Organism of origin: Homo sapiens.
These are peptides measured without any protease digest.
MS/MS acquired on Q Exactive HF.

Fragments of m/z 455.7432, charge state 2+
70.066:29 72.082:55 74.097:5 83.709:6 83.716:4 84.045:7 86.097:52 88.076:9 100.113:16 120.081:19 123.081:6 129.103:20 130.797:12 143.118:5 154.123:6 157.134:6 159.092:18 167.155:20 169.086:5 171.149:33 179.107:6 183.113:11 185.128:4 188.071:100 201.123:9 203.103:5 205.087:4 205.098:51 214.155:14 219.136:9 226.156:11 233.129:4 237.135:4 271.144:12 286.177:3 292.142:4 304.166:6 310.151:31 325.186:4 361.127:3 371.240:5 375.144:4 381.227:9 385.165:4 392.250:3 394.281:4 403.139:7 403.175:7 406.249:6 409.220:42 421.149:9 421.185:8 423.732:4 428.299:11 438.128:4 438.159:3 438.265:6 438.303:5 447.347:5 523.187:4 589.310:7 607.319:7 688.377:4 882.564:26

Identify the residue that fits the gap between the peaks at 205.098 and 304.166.
The step is 99.068; valine (V) has residue mass 99.068 and matches it.

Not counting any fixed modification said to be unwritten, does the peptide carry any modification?
Nope.

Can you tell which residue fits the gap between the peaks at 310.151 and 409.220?
Measured gap 99.069 versus residue mass 99.068: a match to valine (V).

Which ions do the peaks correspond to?
imm V (72.082) | y1 (205.098) | b4 (409.220) | b3 (310.151) | imm P (70.066) | imm W (159.092) | a4 (381.227) | b6 (607.319) | b6-18 (589.310) | y2 (304.166) | b7-18 (688.377) | b3-18 (292.142)

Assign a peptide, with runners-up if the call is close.
ATHVPTVW
ID confidence: 98%
Not ruled out: none found

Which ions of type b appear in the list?
b3, b4 and b6.

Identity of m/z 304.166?
Ion: y2. m/z: 304.166. Corresponds to the last 2 residues (VW), charge 1+.

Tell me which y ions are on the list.
y1 and y2.

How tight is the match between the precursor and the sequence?
Calc. m/z 455.7427, error +1.1 ppm.